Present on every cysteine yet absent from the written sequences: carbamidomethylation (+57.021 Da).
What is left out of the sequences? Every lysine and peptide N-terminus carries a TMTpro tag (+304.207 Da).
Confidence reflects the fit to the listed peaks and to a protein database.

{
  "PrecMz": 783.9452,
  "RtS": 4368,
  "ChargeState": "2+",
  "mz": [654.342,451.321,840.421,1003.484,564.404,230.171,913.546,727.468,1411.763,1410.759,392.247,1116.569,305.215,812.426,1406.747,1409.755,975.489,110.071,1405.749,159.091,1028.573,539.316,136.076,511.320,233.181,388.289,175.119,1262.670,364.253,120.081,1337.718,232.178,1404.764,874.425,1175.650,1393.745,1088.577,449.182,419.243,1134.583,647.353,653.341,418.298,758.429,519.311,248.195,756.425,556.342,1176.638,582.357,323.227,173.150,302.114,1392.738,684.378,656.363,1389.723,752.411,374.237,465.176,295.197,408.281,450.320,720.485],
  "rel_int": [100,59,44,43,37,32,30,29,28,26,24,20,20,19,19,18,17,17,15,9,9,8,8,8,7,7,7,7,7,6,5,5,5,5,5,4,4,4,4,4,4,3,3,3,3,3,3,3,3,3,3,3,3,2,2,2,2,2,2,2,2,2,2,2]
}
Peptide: SFDWYLK [0.50]; or SFDWYIK [0.50]
The sequence fits with Ile and with Leu.
Precursor neutral mass: 1565.876 Da
Ion assignments for the first candidate:
- immonium F, 120.08
- immonium Y, 136.08
- immonium W, 159.09
- internal DW, 302.11
- tag ion, 305.22
- a1, 364.25
- b1, 392.25
- internal FDW, 449.18
- y1, 451.32
- internal DWY, 465.18
- a2, 511.32
- b2, 539.32
- y2, 564.40
- b3, 654.34
- y3, 727.47
- a4, 812.43
- b4, 840.42
- y4, 913.55
- a5, 975.49
- b5, 1003.48
- y5, 1028.57
- a6, 1088.58
- b6, 1116.57
- y6, 1175.65

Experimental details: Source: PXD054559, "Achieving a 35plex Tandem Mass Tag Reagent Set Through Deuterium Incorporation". The sample comes from Homo sapiens. Sample conditions: material: cells. Cleaved with trypsin. Dissociation method: HCD.